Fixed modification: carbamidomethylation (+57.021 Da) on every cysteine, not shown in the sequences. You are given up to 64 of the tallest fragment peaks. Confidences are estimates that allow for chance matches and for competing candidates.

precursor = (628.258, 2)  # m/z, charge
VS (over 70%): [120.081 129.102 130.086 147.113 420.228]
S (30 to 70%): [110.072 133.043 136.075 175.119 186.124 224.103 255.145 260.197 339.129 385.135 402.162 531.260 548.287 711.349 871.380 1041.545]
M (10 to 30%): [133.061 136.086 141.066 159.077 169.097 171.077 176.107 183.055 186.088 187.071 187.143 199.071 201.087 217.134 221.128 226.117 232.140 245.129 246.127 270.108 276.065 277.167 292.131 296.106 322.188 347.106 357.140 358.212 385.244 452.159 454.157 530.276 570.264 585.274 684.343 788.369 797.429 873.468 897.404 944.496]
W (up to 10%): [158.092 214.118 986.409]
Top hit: (pyro)-QSADCYQCLK (prob. 99%)
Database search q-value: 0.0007
Neutral mass: 1254.501 Da
Ion assignments: y1-18 129.102; y1-17 130.086; immonium C(cam) 133.043; immonium Y 136.075; y1 147.113; a2 171.077; b2 199.071; y2 260.197; b3 270.108; a4 357.140; b4 385.135; y3 420.228; internal CYQ 452.159; y4-18 530.276; y4-17 531.260; y4 548.287; y5 711.349; y6 871.380; y7 986.409

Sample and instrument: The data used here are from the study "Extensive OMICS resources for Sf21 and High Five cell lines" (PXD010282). The study covers Spodoptera frugiperda and Trichoplusia ni. Conditions of this sample: strain: Sf21; material: cells; extract: tryptic peptides, high pH reversed-phase prefractionated; method: MaxQuant Andromeda peak list, HCD FTMS. Peptides were generated by digestion with trypsin. Charge deconvolution was applied to those fragments whose charge was readable.